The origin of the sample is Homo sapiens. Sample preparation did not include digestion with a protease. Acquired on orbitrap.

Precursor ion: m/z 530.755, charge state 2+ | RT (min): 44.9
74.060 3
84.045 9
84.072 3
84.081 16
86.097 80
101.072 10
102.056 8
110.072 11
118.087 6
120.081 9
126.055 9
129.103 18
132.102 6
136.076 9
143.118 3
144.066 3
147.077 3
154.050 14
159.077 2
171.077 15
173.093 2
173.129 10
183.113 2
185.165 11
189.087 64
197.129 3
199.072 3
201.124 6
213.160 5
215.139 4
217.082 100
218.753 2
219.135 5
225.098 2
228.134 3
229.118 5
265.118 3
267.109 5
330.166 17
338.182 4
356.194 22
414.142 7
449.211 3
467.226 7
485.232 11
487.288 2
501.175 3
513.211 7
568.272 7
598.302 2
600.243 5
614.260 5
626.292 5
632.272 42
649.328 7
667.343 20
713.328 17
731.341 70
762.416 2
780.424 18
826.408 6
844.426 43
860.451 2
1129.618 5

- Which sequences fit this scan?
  {"SEIVM[Oxidation]EHSI": "very high"}

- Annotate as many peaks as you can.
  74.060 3 ?
84.045 9 E-H2O immonium
84.072 3 ?
84.081 16 ?
86.097 80 L/I immonium
101.072 10 ?
102.056 8 E immonium
110.072 11 H immonium
118.087 6 ?
120.081 9 ?
126.055 9 ?
129.103 18 ?
132.102 6 y1
136.076 9 ?
143.118 3 ?
144.066 3 ?
147.077 3 ?
154.050 14 ?
159.077 2 ?
171.077 15 ?
173.093 2 ?
173.129 10 ?
183.113 2 ?
185.165 11 internal-IV-CO
189.087 64 a2
197.129 3 ?
199.072 3 b2-H2O
201.124 6 y2-H2O
213.160 5 internal-IV
215.139 4 ?
217.082 100 b2
218.753 2 ?
219.135 5 y2
225.098 2 internal-HS
228.134 3 ?
229.118 5 ?
265.118 3 ?
267.109 5 internal-EH
330.166 17 b3
338.182 4 y3-H2O
356.194 22 y3
414.142 7 internal-M[Oxidation]EH
449.211 3 ?
467.226 7 y4-H2O
485.232 11 y4
487.288 2 ?
501.175 3 internal-M[Oxidation]EHS
513.211 7 internal-VM[Oxidation]EH
568.272 7 y5-CH4SO
598.302 2 ?
600.243 5 ?
614.260 5 y5-H2O
626.292 5 ?
632.272 42 y5
649.328 7 ?
667.343 20 y6-CH4SO
713.328 17 y6-H2O
731.341 70 y6
762.416 2 ?
780.424 18 y7-CH4SO
826.408 6 y7-H2O
844.426 43 y7
860.451 2 ?
1129.618 5 ?

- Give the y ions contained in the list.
  y1, y2, y3, y4, y5, y6 and y7.

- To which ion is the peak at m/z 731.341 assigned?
  m/z 731.341 is assigned as y6, that is, the last 6 residues (VMEHSI), charge 1+.

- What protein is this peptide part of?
  E3 ubiquitin-protein ligase HECTD1 (HECTD1, Q9ULT8), residues 1408 to 1416.